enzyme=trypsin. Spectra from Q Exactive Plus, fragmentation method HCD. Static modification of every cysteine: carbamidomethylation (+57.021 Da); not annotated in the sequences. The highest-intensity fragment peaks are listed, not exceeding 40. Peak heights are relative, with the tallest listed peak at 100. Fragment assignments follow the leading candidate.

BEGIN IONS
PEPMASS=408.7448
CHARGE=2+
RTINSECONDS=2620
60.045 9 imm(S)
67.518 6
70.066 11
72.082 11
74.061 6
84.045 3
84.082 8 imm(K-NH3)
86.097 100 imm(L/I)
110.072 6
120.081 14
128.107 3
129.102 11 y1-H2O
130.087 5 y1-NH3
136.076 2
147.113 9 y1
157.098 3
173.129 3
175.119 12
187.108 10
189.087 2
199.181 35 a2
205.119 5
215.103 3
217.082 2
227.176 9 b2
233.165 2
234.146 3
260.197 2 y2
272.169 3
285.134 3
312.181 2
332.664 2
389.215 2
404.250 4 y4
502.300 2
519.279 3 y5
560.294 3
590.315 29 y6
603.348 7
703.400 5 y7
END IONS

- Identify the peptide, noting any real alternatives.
  LIAN(deam)GSLK [probable]; or LLATPSSK [outside chance]

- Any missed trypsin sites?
  The peptide contains none.

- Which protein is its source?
  40S ribosomal protein S24 (rps-24, A6YND8, Pristionchus pacificus), residues 91 to 98.

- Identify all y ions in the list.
  y1, y2, y4, y5, y6 and y7.